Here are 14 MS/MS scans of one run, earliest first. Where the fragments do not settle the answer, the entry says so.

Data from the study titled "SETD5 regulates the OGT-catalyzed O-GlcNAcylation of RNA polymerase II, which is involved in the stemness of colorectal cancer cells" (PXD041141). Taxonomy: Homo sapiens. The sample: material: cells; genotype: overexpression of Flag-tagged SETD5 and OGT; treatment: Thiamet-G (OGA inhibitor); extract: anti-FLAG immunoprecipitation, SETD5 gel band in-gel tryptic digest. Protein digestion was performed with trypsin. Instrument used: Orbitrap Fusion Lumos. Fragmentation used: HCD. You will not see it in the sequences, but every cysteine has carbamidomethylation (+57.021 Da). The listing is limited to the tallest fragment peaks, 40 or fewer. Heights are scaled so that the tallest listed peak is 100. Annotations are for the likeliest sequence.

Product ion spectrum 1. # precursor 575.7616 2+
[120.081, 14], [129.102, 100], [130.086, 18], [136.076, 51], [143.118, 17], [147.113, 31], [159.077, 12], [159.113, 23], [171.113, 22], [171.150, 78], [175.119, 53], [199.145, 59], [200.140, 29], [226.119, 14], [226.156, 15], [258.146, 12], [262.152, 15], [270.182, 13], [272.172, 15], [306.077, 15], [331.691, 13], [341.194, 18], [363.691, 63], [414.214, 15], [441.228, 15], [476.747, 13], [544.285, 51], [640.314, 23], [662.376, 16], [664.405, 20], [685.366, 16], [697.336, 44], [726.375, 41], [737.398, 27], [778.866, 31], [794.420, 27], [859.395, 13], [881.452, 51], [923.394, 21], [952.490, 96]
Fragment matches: no assignments
Call: no peptide assigned

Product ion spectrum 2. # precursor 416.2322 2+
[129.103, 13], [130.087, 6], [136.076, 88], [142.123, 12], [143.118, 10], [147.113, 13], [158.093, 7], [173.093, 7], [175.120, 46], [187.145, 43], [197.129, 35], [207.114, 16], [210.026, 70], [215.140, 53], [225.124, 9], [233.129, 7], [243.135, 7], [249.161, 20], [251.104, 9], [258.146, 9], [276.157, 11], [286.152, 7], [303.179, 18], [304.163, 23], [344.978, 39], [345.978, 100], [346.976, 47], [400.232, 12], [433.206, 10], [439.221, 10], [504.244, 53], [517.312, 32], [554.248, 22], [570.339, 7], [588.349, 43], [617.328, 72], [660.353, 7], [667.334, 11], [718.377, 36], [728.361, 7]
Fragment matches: [(175.120, "y1"), (304.163, "y2"), (433.206, "y3"), (504.244, "y4"), (617.328, "y5"), (718.377, "y6"), (215.140, "b2"), (158.093, "y1-NH3"), (286.152, "y2-H2O"), (197.129, "b2-H2O"), (187.145, "a2")]
Call: LTIAEER (confidence 95%)
Molecular formula: C35H62N10O13
Error: +0.1 ppm

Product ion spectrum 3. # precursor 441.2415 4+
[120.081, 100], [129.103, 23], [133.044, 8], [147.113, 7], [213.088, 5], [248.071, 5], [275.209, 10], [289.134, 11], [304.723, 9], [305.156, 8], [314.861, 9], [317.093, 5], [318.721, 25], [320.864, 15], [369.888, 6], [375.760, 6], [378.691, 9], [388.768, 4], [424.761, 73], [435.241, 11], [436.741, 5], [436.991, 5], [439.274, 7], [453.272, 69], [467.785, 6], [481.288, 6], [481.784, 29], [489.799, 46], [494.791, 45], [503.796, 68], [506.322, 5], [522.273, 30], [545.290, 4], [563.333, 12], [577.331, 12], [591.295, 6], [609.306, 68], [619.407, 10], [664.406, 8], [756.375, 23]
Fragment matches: [(147.113, "y1"), (275.209, "y2"), (435.241, "y3"), (522.273, "y4"), (609.306, "y5"), (305.156, "y5^2"), (756.375, "y6"), (378.691, "y6^2"), (318.721, "b5^2"), (424.761, "b7^2"), (453.272, "b8^2"), (503.796, "b9^2"), (577.331, "b10^2"), (129.103, "y1-H2O"), (591.295, "y5-H2O"), (506.322, "b4-NH3"), (619.407, "b5-NH3"), (494.791, "b9-H2O^2"), (436.741, "precursor-H2O^4"), (436.991, "precursor-NH3^4"), (213.088, "int(PD)"), (248.071, "int(SC)"), (289.134, "int(CK)"), (120.081, "imm F"), (133.044, "imm C(cam)")]
Call: RRPLLPDGTFSSCKK (confidence 99%)
Molecular formula: C76H128N24O22S
Error: +0.7 ppm
Protein: Histone-lysine N-methyltransferase SETD5 (SETD5, Q9C0A6)
Protein positions: 768-782
Organism: Homo sapiens

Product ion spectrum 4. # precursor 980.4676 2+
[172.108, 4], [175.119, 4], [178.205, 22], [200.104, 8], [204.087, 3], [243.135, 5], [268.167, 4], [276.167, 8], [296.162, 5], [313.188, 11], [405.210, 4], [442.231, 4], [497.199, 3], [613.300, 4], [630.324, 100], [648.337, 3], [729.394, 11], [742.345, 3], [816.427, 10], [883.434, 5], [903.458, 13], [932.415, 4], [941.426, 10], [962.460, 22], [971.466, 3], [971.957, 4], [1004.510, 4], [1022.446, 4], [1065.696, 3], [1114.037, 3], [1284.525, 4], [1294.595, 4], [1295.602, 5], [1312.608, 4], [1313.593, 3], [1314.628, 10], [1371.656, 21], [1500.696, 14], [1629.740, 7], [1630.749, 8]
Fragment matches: no assignments
Call: unknown

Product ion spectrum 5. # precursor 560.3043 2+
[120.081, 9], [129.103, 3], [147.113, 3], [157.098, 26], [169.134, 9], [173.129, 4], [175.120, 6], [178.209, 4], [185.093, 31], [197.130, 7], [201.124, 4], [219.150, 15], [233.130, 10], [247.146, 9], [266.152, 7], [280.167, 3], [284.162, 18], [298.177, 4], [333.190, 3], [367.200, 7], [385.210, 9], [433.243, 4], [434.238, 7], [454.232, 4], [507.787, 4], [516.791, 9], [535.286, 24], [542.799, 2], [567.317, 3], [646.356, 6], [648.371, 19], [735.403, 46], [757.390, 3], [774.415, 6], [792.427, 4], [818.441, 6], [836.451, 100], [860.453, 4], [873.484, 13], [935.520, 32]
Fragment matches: [(175.120, "y1"), (648.371, "y6"), (735.403, "y7"), (516.791, "y10^2"), (385.210, "b4"), (266.152, "y5-H2O^2"), (507.787, "y10-H2O^2"), (367.200, "b4-H2O"), (454.232, "b5-H2O"), (280.167, "int(TVP-H2O)"), (284.162, "int(VPS)"), (298.177, "int(TVP)")]
Call: STVPSVSSISR (confidence 50%) or STPVSVSSISR (confidence 5%)
The order of two neighbouring residues is in doubt.

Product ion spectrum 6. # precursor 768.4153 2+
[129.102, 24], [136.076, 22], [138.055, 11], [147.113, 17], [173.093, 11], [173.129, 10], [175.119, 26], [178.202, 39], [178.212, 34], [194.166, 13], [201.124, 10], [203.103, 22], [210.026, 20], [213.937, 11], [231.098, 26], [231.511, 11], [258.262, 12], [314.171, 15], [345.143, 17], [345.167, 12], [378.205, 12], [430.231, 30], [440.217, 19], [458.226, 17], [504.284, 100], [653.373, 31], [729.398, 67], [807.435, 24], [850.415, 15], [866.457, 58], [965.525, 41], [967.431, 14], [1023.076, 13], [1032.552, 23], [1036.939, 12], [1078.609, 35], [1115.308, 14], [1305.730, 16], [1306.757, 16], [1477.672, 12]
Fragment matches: [(147.113, "y1"), (504.284, "y4"), (729.398, "y6"), (866.457, "y7"), (965.525, "y8"), (1078.609, "y9"), (1305.730, "y12"), (653.373, "y12^2"), (231.098, "b2"), (345.143, "b4"), (458.226, "b5"), (807.435, "b8"), (1032.552, "b10"), (129.102, "y1-H2O"), (440.217, "b5-H2O"), (203.103, "a2"), (430.231, "a5"), (136.076, "imm Y")]
Call: TEGGILVHPQPPYK (confidence 99%)
Molecular formula: C71H110N18O20
Error: +1.1 ppm
Protein: DDB1- and CUL4-associated factor 1 (DCAF1, Q9Y4B6)
Protein positions: 546-559
Organism: Homo sapiens

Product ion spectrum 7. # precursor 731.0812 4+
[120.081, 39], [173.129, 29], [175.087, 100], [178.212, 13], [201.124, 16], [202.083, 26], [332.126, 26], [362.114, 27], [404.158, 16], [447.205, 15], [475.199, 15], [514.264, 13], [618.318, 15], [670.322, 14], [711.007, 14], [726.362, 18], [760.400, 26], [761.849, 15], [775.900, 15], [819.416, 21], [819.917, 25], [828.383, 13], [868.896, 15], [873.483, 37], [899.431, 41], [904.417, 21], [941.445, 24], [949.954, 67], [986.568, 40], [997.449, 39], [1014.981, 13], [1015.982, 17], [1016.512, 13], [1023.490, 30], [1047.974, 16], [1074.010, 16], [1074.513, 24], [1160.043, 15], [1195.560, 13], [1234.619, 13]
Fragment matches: no assignments
Call: unassigned

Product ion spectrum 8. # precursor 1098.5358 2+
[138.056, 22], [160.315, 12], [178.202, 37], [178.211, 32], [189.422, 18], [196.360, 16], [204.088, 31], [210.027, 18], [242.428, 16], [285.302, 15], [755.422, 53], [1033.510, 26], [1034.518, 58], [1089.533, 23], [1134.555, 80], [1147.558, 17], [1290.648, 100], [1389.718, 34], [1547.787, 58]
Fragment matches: no assignments
Call: none found

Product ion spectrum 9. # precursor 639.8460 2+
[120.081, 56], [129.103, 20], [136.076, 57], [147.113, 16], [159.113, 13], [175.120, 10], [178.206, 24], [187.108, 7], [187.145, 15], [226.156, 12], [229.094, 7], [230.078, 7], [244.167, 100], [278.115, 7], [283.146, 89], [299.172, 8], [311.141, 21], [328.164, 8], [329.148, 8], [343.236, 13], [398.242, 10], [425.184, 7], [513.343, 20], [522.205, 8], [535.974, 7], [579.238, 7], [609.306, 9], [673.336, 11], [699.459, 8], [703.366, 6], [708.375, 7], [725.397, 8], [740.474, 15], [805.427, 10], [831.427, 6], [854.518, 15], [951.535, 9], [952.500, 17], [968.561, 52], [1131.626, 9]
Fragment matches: [(147.113, "y1"), (244.167, "y2"), (343.236, "y3"), (513.343, "y5"), (740.474, "y7"), (854.518, "y8"), (968.561, "y9"), (1131.626, "y10"), (311.141, "b2"), (425.184, "b3"), (129.103, "y1-H2O"), (226.156, "y2-H2O"), (951.535, "y9-NH3"), (522.205, "b4-NH3"), (283.146, "a2"), (229.094, "int(NN)"), (278.115, "int(YN)"), (299.172, "int(QGL)"), (328.164, "int(NNV)"), (398.242, "int(VQGL)"), (120.081, "imm F"), (136.076, "imm Y")]
Call: FYNNVQGLVPK (confidence 99%)
Molecular formula: C60H91N15O16
Error: +0.5 ppm
Protein: Protein RRP5 homolog (PDCD11, Q14690)
Protein positions: 561-571
Organism: Homo sapiens

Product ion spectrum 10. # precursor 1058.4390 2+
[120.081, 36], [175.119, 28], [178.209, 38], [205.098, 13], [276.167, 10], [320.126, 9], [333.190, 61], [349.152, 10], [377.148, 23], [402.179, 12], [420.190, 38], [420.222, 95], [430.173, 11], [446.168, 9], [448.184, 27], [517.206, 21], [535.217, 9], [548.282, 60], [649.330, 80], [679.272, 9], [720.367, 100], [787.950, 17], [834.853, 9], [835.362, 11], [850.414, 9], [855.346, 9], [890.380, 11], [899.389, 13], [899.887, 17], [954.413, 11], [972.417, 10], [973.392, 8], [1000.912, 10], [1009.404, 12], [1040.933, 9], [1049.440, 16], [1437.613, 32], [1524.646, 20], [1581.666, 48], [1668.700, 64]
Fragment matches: no assignments
Call: no reliable match

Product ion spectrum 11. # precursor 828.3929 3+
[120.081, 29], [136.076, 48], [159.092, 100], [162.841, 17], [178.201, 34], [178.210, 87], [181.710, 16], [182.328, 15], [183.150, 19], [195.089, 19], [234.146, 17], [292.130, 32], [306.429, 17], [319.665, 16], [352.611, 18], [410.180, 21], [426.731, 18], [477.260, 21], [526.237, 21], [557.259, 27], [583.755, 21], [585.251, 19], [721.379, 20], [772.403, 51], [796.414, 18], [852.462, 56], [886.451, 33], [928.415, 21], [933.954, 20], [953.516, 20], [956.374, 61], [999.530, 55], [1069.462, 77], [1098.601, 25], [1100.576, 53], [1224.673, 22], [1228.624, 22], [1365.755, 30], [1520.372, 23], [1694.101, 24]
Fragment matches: [(234.146, "y2"), (852.462, "y8"), (426.731, "y8^2"), (953.516, "y9"), (477.260, "y9^2"), (1100.576, "y10"), (1228.624, "y11"), (195.089, "b2"), (956.374, "b9"), (1069.462, "b10"), (120.081, "imm F"), (159.092, "imm W")]
Call: HGACVNAMDLWQFTPLHEAASK (confidence 90%)
Molecular formula: C109H163N31O32S2
Error: +1.9 ppm

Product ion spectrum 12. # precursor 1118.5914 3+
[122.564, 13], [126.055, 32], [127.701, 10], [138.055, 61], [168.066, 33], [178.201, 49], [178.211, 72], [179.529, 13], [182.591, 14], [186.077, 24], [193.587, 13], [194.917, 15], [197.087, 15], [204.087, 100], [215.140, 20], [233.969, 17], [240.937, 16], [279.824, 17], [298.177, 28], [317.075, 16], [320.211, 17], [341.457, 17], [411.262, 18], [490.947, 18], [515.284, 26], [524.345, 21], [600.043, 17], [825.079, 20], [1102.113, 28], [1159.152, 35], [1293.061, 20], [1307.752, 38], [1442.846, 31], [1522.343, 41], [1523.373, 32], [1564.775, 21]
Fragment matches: no assignments
Call: no peptide assigned

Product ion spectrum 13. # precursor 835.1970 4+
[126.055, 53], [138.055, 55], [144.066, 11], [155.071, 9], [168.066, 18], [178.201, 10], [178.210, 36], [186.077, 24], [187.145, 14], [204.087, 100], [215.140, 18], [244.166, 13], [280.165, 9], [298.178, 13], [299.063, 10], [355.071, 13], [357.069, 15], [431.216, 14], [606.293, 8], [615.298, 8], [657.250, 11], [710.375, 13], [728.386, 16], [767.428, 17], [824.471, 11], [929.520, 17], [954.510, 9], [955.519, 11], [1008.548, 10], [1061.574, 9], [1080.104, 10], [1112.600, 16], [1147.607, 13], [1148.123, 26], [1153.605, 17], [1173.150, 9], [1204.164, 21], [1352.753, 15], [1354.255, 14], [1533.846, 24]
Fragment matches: no assignments
Call: none found

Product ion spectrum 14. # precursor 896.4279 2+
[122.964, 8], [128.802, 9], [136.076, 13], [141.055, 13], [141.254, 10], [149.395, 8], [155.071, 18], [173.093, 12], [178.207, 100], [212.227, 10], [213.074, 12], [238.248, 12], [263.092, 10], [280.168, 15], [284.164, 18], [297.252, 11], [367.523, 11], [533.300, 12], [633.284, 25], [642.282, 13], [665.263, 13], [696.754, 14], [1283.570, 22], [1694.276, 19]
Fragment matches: no assignments
Call: unknown